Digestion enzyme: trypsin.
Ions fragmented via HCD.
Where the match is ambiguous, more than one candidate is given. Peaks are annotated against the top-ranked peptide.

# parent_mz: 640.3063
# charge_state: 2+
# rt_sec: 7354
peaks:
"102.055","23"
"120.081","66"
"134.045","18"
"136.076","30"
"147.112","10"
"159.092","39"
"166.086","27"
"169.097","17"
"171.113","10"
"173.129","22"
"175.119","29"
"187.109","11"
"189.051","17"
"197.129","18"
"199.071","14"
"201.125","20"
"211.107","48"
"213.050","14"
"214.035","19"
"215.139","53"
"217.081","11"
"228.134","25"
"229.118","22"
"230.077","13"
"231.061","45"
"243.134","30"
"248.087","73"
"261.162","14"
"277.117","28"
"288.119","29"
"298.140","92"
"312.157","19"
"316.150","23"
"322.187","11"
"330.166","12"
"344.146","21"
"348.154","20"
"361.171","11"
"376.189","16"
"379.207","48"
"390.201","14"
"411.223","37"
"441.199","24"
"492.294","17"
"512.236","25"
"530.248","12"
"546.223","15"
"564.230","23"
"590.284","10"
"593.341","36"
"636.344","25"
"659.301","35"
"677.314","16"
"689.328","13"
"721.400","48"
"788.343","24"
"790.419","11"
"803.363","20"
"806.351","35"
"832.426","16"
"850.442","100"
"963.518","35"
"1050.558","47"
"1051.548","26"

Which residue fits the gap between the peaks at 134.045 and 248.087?
The separation is 114.042, consistent with asparagine (N) at residue mass 114.043.

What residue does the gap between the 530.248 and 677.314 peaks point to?
The gap is 147.066, which matches phenylalanine (F), residue mass 147.068.

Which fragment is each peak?
134.05 -> y1, 248.09 -> y2, 361.17 -> y3, 243.13 -> b2, 330.17 -> b3, 530.25 -> b5, 677.31 -> b6, 806.35 -> b7, 230.08 -> y2-18, 231.06 -> y2-17, 344.15 -> y3-17, 312.16 -> b3-18, 441.20 -> b4-18, 512.24 -> b5-18, 659.30 -> b6-18, 788.34 -> b7-18, 102.06 -> a1, 215.14 -> a2, 288.12 -> int SEA, 348.15 -> int EAF, 390.20 -> int FEI, 120.08 -> F immonium

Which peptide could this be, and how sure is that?
EISEAFEILND
Match confidence: near certain
Other candidates: none close

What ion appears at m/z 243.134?
Ion b2 is the peak at m/z 243.134: the first 2 residues (EI), charge 1+.

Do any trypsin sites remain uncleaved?
No.